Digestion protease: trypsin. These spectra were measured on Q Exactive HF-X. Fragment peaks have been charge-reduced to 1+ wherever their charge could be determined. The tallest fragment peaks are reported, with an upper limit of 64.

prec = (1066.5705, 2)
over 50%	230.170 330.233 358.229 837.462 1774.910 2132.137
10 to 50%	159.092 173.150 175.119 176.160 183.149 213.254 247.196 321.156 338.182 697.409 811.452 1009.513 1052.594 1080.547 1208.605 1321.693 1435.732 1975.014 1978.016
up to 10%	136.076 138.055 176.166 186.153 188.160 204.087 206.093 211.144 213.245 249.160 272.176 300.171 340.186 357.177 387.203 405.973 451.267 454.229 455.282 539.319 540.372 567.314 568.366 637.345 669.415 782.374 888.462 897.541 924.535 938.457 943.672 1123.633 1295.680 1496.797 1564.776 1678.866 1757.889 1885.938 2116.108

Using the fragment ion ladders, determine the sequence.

The neutral mass of the precursor (m/z 1066.5705, 2+) is 2131.126 Da.

Starting from water plus a proton (19.018), the y series reads from the C-terminus:
y1 175.119: +156.101 = R
y2 338.182: +163.063 = Y
y3 451.267: +113.085 = L/I
y4 637.345: +186.078 = W
y6 837.462: +200.117 = perhaps L/I + S, or T + V (order unknown)
y8 1009.513: +172.051 = perhaps D + G (order unknown)
y9 1080.547: +71.034 = A
y10 1208.605: +128.058 = Q
y11 1321.693: +113.088 = L/I
y12 1435.732: +114.039 = N
y13 1564.776: +129.044 = E
y15 1774.910: +210.134 = perhaps L/I + P (order unknown)
Spacing between the final y ion and MH+: 357.22 = Q with the terminal +229.16

b-ion ladder, read starting at the N-terminus, from a single proton (1.007):
b1 358.229: +357.222 = Q with the terminal +229.16
b2 455.282: +97.053 = P
b3 568.366: +113.084 = L/I
b4 697.409: +129.043 = E
b5 811.452: +114.043 = N
b6 924.535: +113.083 = L/I
b7 1052.594: +128.059 = Q
b8 1123.633: +71.039 = A
b10 1295.680: +172.047 = perhaps D + G (order unknown)

Reading, N- to C-terminus: (tmt)-QPLENLQA[172.047][200.117]WLYR (unresolved stretches are given as masses). L = Leu or Ile.

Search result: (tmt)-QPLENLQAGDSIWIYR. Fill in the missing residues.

172.047: GD, 172.048 by calculation
200.117: SI, 200.116 by calculation
Whole peptide: calculated 2131.126 Da, measured 2131.126.

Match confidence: 99%
Interpreted peaks: 136.076 immonium Y, 159.092 immonium W, 175.119 y1, 183.149 internal PL-CO, 211.144 internal PL, 230.170 intact tag, 272.176 internal IW-CO, 300.171 internal IW, 321.156 y2-NH3, 330.233 a1, 338.182 y2, 340.186 internal PLE, 357.177 internal LEN, 358.229 b1, 387.203 internal SIW, 451.267 y3, 454.229 internal PLEN, 455.282 b2, 540.372 a3, 567.314 internal PLENL, 568.366 b3, 637.345 y4, 669.415 a4, 697.409 b4, 811.452 b5, 837.462 y6, 924.535 b6, 1009.513 y8, 1052.594 b7, 1080.547 y9, 1123.633 b8, 1208.605 y10, 1295.680 b10, 1321.693 y11, 1435.732 y12, 1564.776 y13, 1757.889 y15-NH3, 1774.910 y15, 2132.137 prec